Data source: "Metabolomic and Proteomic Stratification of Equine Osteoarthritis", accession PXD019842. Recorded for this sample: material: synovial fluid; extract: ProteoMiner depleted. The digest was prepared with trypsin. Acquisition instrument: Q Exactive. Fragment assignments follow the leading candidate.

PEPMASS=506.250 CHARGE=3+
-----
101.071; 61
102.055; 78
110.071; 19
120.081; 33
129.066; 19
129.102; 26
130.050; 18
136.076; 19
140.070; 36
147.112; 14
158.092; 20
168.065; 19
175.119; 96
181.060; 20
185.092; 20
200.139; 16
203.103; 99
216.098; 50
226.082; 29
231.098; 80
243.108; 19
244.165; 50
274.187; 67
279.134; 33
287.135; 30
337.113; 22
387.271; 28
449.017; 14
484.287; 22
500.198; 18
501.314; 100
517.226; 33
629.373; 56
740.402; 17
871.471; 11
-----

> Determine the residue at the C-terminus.
R (arginine).

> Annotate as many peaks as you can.
- y4, 501.31
- a2, 203.10
- y1, 175.12
- b2, 231.10
- imm E, 102.06
- y2, 274.19
- imm Q, 101.07
- y5, 629.37
- internal TN, 216.10
- b5, 517.23
- internal TNA, 287.14
- y3, 387.27
- y4-NH3, 484.29
- y1-NH3, 158.09
- internal NQ, 243.11
- b5-NH3, 500.20
- y6-NH3, 740.40
- y7, 871.47

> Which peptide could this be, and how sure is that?
  TETNAENQQNLVR, 0.99

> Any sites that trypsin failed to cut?
There are none.

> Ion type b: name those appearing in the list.
b2 and b5.

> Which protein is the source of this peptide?
Coagulation factor X (F10, F6TDH5), residues 223 to 235.